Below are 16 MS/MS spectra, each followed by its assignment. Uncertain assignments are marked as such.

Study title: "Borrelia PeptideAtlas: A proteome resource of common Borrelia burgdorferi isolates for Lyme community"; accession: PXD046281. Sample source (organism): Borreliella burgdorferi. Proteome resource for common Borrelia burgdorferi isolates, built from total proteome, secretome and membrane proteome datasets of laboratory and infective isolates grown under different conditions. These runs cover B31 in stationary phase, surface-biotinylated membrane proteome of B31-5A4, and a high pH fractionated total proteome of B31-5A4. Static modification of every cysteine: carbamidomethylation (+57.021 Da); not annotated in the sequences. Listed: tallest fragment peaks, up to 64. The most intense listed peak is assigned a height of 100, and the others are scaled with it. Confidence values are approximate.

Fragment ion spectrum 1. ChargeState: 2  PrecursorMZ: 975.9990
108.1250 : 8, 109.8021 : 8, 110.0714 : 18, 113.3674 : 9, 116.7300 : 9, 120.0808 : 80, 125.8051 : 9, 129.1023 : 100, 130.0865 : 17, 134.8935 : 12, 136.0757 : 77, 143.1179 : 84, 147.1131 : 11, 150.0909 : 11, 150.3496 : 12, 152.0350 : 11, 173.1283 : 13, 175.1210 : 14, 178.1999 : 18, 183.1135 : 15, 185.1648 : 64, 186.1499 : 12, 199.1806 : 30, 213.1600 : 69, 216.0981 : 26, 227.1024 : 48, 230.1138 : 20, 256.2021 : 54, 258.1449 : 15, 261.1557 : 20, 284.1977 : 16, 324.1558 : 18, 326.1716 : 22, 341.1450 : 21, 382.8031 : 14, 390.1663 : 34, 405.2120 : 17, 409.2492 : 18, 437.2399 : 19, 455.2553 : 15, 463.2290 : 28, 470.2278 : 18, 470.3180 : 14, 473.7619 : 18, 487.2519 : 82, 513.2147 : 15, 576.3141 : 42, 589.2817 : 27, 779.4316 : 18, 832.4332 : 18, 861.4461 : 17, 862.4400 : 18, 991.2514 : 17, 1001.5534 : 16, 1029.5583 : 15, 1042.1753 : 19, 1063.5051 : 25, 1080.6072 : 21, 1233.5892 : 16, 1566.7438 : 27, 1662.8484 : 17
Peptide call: no peptide assigned

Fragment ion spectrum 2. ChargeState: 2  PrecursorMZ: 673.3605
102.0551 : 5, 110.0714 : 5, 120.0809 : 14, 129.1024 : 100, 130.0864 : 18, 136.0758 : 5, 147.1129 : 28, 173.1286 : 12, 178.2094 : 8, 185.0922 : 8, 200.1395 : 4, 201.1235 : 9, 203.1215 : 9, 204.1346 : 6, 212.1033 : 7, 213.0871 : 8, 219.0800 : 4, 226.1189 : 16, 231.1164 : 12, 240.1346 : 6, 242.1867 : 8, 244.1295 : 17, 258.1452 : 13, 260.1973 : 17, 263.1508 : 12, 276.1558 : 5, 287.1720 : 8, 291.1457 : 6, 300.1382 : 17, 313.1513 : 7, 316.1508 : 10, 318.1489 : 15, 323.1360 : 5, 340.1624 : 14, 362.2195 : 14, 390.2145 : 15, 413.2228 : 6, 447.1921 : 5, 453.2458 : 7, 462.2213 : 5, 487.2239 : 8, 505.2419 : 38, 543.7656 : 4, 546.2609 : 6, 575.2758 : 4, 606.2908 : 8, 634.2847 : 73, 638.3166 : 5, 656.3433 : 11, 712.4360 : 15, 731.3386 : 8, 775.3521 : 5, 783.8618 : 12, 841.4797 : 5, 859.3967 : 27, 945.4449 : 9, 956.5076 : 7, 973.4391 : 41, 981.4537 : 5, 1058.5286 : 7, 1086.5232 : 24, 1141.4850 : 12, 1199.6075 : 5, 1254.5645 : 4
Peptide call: not identified

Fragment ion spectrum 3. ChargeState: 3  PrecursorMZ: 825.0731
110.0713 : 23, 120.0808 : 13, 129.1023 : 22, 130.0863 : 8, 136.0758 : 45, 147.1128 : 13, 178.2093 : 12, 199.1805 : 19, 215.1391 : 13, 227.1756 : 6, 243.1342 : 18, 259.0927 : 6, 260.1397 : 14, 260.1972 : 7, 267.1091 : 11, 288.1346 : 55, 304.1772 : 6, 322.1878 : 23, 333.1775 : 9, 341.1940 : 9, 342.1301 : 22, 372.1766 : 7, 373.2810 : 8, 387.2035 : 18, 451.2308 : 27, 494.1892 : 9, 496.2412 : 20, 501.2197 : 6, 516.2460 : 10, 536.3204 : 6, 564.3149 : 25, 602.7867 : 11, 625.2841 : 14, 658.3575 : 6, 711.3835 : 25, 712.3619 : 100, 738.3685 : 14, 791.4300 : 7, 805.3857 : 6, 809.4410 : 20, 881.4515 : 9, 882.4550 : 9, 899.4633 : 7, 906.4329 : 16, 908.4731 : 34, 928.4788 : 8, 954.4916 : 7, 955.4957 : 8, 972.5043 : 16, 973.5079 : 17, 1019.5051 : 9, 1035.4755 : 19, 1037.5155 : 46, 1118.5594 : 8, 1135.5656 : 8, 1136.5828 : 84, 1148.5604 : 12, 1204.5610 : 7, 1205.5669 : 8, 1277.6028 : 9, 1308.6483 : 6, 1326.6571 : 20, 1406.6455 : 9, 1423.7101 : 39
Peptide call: none found

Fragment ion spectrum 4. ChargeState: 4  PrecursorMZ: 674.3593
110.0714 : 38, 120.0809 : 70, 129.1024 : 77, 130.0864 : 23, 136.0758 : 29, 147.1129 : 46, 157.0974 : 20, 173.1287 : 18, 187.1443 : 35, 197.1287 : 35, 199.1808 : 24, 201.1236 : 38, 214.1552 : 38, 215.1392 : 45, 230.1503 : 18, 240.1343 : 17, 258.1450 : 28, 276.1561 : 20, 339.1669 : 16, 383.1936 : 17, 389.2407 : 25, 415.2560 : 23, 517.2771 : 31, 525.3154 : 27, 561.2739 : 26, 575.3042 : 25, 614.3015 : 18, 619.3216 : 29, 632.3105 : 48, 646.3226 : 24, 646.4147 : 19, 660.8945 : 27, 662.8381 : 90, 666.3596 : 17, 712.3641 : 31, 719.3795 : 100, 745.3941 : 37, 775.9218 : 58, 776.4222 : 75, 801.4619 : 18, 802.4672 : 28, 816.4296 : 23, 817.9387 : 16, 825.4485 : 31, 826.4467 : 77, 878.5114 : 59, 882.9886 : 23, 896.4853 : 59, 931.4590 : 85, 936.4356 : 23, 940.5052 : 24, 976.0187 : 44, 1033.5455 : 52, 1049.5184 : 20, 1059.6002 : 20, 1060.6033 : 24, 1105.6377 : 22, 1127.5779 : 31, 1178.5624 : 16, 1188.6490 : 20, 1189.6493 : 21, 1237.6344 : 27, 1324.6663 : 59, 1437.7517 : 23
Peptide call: no peptide assigned

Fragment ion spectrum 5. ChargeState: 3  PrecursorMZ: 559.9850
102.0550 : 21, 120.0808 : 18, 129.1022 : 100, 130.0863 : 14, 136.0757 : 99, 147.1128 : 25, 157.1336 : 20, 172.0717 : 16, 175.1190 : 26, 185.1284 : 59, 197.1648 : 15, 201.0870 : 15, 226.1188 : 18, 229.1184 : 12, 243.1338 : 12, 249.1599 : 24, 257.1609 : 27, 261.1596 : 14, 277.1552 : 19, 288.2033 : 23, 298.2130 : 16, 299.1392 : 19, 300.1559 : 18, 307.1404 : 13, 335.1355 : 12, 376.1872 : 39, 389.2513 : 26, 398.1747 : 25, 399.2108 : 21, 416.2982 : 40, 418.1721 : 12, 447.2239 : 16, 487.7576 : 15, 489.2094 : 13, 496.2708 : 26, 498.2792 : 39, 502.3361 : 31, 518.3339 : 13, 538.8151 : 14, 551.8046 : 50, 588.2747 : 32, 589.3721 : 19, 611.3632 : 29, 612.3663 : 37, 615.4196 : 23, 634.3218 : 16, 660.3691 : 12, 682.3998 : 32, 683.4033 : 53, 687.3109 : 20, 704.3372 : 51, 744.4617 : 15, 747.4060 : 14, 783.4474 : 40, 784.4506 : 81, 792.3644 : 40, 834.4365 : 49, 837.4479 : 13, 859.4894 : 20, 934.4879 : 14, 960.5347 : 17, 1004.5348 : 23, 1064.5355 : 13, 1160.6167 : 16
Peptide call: not identified

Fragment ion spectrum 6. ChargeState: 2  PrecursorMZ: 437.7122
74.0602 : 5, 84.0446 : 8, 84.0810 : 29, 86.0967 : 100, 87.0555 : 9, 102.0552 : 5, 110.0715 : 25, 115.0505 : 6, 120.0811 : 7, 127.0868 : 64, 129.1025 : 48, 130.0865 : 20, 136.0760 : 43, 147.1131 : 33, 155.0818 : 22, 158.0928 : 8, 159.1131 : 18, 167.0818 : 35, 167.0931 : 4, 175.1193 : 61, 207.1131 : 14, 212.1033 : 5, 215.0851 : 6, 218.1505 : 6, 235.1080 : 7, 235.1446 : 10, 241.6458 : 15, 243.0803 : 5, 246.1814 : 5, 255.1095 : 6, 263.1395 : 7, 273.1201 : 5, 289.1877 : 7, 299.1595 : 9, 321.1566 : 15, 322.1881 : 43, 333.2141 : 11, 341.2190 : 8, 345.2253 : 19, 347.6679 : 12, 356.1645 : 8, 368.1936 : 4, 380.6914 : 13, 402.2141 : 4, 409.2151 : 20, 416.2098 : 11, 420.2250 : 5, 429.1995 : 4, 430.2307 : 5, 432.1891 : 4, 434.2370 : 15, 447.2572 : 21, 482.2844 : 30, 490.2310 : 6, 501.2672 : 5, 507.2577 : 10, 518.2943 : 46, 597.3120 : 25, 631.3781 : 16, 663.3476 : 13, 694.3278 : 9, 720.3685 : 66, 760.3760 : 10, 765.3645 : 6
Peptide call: (ac)-AYDHGIR with an M+1 precursor, 0.90
Peak labels:
immonium L/I: 86.0967
y1: 175.1193
immonium Y: 136.0760
y4: 482.2844
immonium H: 110.0715
y5: 597.3120
y3: 345.2253
y4^2: 241.6458
y6^2: 380.6914
y6: 760.3760
y5^2: 299.1595
y1-17: 158.0928

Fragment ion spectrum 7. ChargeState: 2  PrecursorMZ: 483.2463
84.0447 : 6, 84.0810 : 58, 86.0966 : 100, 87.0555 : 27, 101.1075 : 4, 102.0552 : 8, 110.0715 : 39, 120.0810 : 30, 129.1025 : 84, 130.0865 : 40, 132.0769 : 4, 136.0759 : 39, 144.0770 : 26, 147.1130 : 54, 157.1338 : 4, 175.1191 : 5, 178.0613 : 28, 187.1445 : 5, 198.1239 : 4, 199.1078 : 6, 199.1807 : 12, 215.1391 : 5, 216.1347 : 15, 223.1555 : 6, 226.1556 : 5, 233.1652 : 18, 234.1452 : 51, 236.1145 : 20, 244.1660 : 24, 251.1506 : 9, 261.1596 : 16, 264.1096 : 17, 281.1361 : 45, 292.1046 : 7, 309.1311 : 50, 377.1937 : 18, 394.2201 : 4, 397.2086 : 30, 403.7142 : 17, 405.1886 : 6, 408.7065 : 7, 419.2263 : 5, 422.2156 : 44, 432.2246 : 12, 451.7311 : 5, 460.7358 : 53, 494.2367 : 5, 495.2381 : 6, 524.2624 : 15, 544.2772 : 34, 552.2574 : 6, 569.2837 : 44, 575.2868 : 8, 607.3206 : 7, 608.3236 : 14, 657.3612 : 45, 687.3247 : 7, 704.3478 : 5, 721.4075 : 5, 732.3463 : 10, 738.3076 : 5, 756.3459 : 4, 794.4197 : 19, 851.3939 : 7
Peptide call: none found

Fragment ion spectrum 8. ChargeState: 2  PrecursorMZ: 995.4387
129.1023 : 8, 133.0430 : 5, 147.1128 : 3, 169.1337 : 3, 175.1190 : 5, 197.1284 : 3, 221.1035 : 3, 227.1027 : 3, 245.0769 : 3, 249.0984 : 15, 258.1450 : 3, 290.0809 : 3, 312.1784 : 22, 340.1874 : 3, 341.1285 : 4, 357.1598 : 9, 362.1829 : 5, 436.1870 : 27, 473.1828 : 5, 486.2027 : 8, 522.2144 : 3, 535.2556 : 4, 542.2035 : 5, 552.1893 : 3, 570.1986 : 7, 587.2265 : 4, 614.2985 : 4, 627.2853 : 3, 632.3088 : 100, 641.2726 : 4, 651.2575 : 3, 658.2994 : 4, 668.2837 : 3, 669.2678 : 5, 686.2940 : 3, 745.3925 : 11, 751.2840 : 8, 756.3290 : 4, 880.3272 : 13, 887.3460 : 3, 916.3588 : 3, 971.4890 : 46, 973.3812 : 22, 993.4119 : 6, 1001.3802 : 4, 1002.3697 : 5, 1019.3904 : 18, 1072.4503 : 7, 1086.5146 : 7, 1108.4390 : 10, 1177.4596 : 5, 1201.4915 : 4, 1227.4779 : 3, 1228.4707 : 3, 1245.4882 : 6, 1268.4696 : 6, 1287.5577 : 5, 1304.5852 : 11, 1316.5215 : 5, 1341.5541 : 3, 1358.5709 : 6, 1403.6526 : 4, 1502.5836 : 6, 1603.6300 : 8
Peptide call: none found

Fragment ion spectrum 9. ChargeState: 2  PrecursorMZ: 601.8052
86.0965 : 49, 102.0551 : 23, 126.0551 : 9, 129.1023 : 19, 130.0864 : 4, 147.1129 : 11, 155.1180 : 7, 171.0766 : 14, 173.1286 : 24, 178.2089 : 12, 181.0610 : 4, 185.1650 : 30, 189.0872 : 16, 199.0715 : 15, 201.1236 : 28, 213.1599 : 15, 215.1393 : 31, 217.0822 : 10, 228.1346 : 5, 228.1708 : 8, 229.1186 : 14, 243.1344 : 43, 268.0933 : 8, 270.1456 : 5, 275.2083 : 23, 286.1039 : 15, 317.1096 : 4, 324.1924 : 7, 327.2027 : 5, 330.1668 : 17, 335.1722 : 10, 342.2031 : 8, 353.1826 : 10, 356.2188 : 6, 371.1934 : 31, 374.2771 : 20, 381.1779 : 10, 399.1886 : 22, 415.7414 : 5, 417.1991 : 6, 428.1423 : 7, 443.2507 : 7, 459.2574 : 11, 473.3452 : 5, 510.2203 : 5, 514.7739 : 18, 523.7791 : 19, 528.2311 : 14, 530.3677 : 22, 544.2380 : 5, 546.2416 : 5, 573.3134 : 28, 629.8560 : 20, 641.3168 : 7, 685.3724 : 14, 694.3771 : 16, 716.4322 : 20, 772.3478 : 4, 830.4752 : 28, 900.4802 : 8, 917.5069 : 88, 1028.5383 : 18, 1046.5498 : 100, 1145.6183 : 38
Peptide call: (ac)-NEINKQETGK, 0.99
Peak labels:
y9: 1046.5498
y8: 917.5069
immonium L/I: 86.0965
a3: 371.1934
immonium E: 102.0551
b3: 399.1886
y9^2: 523.7791
y1-18: 129.1023
y9-18^2: 514.7739
y9-18: 1028.5383
b2: 286.1039
y1: 147.1129
y8^2: 459.2574
b3-18: 381.1779
b2-18: 268.0933
y8-17: 900.4802
y4-17: 417.1991
y1-17: 130.0864

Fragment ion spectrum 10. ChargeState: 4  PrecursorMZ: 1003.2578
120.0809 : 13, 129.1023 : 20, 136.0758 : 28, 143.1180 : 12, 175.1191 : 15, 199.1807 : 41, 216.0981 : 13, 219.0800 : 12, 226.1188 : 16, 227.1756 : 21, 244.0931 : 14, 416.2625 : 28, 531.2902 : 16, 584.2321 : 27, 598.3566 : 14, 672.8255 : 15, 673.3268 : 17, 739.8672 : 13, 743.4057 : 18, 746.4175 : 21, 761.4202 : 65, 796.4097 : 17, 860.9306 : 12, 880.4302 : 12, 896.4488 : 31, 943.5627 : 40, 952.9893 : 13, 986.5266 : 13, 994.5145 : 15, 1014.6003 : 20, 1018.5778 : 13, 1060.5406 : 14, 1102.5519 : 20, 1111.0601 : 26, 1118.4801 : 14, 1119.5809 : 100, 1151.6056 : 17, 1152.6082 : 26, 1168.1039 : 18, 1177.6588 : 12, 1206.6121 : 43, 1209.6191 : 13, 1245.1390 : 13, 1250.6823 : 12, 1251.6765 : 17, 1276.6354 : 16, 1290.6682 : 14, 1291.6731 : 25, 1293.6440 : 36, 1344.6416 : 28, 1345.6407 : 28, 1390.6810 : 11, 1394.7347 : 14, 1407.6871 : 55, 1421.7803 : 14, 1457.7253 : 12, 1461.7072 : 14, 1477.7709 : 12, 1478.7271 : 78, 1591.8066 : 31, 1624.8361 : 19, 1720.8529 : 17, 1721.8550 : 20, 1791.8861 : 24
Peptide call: LLQDKYPQNEDIAM(ox)LTNTLAEIANSSPFESKDLQR with an M+1 precursor, 0.90
Peak labels:
y9: 1119.5809
y13: 1478.7271
b6: 761.4202
y12: 1407.6871
y10: 1206.6121
a2: 199.1807
y11: 1293.6440
y16^2: 896.4488
y14: 1591.8066
immonium Y: 136.0758
y3: 416.2625
b11 M+1: 1345.6407
b11: 1344.6416
int(PQNED): 584.2321
y20^2: 1111.0601
y16: 1791.8861
y6: 746.4175
b2: 227.1756
y9-17: 1102.5519
y15 M+1: 1721.8550
b6-18: 743.4057
b11^2 M+1: 673.3268
y15: 1720.8529
y14^2: 796.4097
y23^2: 1276.6354
int(PQ): 226.1188
y4: 531.2902
b11^2: 672.8255
y1: 175.1191
y18-18^2: 994.5145
y13-17: 1461.7072
y19^2: 1060.5406
int(QD): 244.0931
b5: 598.3566
immonium F: 120.0809
int(TN): 216.0981
b8: 986.5266
y13^2: 739.8672
y17^2: 952.9893
y15^2: 860.9306
int(AM(ox)): 219.0800
b12: 1457.7253

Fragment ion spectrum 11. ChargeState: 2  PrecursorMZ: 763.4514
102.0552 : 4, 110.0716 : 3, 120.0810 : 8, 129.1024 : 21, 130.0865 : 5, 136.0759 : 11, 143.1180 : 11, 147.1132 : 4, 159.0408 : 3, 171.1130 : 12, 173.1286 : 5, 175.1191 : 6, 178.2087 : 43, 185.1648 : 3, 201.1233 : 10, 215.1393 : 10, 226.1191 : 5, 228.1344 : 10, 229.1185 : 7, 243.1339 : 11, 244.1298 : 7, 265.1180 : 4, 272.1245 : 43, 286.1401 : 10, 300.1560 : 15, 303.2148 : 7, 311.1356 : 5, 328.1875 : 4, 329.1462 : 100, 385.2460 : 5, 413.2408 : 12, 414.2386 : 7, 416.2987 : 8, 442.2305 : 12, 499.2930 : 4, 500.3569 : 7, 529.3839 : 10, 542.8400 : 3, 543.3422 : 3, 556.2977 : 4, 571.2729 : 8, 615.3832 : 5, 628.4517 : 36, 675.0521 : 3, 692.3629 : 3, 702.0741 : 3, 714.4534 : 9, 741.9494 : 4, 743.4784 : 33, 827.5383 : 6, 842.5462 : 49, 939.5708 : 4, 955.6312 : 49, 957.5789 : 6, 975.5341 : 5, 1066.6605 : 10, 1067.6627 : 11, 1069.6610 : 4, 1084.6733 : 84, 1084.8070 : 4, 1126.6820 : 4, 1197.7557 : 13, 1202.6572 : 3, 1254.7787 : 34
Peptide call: (ac)-DIGIEIVDVLIRK with an M+1 precursor, 0.99
Peak labels:
y9: 1084.6733
y8: 955.6312
y7: 842.5462
y5: 628.4517
y11: 1254.7787
y6: 743.4784
y1-18: 129.1024
a3: 300.1560
y10: 1197.7557
int(IGIE): 413.2408
int(IG): 171.1130
int(IG-28): 143.1180
y9-18 M+1: 1067.6627
a2: 243.1339
y4: 529.3839
y9-18: 1066.6605
y3: 416.2987
y2: 303.2148
int(IGIE) M+1: 414.2386
y1-17: 130.0865
immonium E: 102.0552
int(IVD): 328.1875
y1: 147.1132
y9^2 M+1: 543.3422
y9^2: 542.8400

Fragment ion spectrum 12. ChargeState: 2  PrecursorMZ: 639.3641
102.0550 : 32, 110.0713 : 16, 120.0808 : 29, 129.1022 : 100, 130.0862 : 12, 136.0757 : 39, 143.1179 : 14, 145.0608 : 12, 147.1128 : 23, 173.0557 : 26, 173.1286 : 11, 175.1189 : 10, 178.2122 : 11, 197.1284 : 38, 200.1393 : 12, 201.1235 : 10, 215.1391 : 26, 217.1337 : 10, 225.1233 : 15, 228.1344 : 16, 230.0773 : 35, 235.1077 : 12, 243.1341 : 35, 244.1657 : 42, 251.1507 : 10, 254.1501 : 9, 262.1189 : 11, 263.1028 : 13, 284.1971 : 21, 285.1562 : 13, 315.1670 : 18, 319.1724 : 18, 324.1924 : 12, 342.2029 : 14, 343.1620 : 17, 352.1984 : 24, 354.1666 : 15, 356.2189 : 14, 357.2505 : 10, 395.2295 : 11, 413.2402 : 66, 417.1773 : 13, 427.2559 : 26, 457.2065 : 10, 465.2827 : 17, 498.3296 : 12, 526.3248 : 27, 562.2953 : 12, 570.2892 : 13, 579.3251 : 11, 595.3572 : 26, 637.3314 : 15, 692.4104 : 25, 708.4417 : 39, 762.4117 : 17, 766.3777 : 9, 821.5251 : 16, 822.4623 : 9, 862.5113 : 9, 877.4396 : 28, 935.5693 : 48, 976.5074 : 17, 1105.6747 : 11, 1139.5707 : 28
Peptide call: (ac)-EGINILTHLPK with an M+1 precursor, 0.98
Peak labels:
y1-18: 129.1022
y8: 935.5693
y2: 244.1657
y6: 708.4417
immonium E: 102.0550
y5: 595.3572
y1: 147.1128
immonium H: 110.0713
y7: 821.5251
y1-17: 130.0862
y10: 1105.6747
y3: 357.2505

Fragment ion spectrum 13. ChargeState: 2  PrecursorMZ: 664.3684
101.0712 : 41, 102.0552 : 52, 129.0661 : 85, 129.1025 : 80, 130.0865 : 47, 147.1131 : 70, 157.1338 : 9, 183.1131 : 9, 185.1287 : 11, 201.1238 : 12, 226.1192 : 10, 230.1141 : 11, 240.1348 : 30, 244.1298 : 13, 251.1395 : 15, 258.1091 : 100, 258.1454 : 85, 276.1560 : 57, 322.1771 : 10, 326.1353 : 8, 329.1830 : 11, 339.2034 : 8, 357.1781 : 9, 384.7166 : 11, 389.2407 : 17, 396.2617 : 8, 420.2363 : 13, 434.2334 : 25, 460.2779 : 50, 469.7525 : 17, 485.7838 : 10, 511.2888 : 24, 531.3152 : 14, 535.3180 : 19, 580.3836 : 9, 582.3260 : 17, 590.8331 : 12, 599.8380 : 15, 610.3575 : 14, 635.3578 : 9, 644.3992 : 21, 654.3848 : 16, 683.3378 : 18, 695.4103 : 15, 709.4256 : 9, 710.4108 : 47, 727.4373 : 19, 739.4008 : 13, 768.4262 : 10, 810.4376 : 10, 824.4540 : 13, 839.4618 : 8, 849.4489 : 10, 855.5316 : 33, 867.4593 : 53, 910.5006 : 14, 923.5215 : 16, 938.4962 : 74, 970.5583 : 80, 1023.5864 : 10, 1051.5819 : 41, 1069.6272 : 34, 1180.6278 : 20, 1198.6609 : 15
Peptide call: not identified

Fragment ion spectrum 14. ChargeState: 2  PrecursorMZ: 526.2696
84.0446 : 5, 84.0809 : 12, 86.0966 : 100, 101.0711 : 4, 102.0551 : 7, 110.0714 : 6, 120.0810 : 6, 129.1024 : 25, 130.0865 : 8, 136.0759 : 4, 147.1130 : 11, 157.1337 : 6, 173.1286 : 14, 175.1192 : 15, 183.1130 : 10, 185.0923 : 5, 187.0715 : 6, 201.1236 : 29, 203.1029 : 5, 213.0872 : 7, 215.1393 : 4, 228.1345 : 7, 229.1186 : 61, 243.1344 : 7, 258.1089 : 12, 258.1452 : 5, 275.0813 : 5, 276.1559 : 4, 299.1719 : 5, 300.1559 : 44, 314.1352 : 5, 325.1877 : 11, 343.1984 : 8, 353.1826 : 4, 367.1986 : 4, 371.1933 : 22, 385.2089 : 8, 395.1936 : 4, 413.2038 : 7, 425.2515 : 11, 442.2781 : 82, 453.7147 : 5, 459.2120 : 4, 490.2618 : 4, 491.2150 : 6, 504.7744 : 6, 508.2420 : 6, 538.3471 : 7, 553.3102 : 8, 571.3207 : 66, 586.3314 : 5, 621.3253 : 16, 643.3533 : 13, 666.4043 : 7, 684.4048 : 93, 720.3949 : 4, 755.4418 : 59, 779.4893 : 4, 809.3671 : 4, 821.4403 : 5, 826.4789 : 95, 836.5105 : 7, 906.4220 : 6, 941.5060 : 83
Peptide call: TLNINKAYN(deam), 0.75 or something else, 0.25
Peak labels:
immonium L/I: 86.0966
b6: 684.4048
b4: 442.2781
b7: 755.4418
immonium K-17: 84.0809
b4-17: 425.2515
b6-18: 666.4043
b2: 215.1393
immonium Y: 136.0759

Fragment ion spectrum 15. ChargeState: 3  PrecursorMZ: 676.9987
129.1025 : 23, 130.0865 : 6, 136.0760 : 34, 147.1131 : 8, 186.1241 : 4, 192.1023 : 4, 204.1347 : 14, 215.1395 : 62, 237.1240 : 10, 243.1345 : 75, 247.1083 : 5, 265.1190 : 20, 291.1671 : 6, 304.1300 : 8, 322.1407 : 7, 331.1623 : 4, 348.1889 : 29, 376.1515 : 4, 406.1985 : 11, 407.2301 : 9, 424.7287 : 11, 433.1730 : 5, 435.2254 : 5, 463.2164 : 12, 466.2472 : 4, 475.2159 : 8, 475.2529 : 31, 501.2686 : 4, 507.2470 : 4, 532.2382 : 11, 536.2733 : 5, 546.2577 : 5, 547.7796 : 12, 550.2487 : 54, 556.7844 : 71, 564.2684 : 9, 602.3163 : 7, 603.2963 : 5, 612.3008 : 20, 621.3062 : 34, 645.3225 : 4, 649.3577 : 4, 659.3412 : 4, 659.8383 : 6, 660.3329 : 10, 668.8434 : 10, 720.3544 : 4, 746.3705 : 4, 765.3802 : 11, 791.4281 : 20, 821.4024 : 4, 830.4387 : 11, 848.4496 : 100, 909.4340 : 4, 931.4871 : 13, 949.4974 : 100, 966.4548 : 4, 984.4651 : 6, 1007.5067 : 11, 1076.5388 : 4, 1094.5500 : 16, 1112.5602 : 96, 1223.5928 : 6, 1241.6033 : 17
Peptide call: no confident match

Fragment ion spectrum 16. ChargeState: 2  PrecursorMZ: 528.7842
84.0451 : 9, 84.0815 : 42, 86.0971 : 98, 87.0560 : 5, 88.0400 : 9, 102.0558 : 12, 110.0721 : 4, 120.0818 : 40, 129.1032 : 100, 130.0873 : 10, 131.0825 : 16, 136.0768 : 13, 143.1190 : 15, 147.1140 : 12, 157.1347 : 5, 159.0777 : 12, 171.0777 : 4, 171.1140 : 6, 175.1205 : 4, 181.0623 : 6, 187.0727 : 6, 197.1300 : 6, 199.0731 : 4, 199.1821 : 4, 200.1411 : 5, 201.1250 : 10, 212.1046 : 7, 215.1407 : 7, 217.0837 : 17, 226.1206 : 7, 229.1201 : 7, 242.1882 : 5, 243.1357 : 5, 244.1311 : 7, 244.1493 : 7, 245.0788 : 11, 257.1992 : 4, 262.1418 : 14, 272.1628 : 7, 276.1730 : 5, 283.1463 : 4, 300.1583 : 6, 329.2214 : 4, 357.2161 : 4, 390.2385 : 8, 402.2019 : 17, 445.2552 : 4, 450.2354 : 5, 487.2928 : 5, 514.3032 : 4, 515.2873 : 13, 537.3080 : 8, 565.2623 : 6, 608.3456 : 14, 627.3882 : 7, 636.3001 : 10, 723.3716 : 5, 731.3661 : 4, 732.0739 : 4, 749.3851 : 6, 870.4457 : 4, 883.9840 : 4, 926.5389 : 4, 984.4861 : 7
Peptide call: N(deam)KIYFKDK, 0.85 or something else, 0.15
Peak labels:
y1-18: 129.1032
immonium L/I: 86.0971
immonium K-17: 84.0815
immonium F: 120.0818
y2: 262.1418
immonium Y: 136.0768
y1: 147.1140
y1-17: 130.0873
a1: 88.0400
y4: 537.3080
y3: 390.2385
b2: 244.1311
b2-18: 226.1206
a3: 329.2214
b3: 357.2161